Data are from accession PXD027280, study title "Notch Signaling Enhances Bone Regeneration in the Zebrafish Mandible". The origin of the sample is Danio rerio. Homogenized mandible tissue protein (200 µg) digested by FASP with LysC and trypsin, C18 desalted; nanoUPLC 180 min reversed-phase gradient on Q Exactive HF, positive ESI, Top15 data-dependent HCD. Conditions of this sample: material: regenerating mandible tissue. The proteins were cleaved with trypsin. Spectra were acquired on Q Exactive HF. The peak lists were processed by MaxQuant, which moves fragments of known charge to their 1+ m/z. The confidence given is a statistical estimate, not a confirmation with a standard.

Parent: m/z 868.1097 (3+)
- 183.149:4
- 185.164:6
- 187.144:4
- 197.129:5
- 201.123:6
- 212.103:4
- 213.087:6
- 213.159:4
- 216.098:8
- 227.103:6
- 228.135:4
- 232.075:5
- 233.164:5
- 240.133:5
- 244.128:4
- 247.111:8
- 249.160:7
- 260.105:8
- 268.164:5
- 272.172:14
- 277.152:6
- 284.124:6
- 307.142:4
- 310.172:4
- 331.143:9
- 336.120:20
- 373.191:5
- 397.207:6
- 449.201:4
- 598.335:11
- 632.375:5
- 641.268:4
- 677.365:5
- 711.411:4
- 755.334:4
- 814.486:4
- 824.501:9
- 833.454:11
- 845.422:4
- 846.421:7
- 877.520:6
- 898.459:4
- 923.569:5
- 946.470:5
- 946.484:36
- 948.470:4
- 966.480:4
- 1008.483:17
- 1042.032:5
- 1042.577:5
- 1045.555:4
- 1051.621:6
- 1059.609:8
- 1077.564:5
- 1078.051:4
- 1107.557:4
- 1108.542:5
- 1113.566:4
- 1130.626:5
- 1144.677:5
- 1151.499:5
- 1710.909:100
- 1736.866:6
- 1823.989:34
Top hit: GDYLAC[Carbamidomethyl]VLPDSSSSVQVLIHQVSK (confidence 90%)
Modified residues: carbamidomethylation on C6 | Formula: C113H184N30O38S | Precursor mass error: -1.4 ppm | Matched intensity: 41% | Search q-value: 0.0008 | From protein: Ribosome biogenesis protein bop1 (bop1, A0JMQ0) | Species: Danio rerio | Observed mass: 2601.307 Da | Order taken from the database: G1-Y3, C6-V7, P9-V15, H20-K24
Peak annotations: {"y5": 598.335, "y6": 711.411, "y7": 824.501, "y8": 923.569, "y9": 1051.621, "y16": 1710.909, "y17": 1823.989, "y19^2": 1042.032, "y20^2": 1077.564, "b3": 336.120, "b4": 449.201, "AC[Carbamidomethyl]V internal": 331.143, "C[Carbamidomethyl]VL internal": 373.191}